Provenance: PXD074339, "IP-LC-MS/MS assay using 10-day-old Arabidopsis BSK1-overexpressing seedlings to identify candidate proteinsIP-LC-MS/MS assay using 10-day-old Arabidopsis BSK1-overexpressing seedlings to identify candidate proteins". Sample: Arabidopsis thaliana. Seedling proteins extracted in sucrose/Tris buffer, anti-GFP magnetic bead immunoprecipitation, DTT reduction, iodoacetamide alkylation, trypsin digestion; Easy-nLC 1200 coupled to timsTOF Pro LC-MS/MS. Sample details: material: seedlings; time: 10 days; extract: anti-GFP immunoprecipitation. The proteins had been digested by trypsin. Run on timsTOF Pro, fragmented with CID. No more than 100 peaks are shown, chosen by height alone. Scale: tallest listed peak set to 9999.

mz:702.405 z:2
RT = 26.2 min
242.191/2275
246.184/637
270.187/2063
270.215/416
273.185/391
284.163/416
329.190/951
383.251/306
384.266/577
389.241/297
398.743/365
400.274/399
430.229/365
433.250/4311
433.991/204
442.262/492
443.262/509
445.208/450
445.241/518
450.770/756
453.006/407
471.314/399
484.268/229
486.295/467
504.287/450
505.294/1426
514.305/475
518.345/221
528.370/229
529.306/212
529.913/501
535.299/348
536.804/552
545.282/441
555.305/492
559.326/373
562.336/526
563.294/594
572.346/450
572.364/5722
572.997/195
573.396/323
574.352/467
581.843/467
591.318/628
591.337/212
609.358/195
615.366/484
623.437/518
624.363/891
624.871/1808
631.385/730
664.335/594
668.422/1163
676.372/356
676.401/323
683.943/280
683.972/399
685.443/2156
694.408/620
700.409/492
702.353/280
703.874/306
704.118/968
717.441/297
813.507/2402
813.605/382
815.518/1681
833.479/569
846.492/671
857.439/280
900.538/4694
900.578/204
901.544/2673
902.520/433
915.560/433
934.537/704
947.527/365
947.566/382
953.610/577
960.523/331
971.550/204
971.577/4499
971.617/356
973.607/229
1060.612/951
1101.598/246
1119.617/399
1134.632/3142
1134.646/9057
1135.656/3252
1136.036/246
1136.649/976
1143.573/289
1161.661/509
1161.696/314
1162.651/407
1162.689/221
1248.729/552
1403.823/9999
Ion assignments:
400.27 → y_3
471.31 → y_4
572.35 → y_5
685.44 → y_6
813.51 → y_7
900.54 → y_8
450.77 → y_8 2+
971.55 → y_9
486.30 → y_9 2+
1134.63 → y_10
624.36 → y_11 2+
270.19 → b_2
433.25 → b_3
504.29 → b_4
591.32 → b_5
668.42 → y_6-NH3
398.74 → y_7-NH3 2+
442.26 → y_8-NH3 2+
615.37 → y_11-H2O 2+
242.19 → a_2
901.54 → y_8 M+1
Interpretation: [Carbamidomethyl]-VIYASQITAKPR
Probability: 0.85
Lower-ranked matches: other (0.15)
Mods: carbamidomethylation on the N-terminus
Calculated monoisotopic mass: 1402.7932 Da
Bond coverage: 9 of 11
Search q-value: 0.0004
From protein: Elongation factor 2 (LOS1, Q9ASR1)
Organism: Arabidopsis thaliana
Neutral mass: 1402.795 Da
Order not shown by the fragments: K10-R12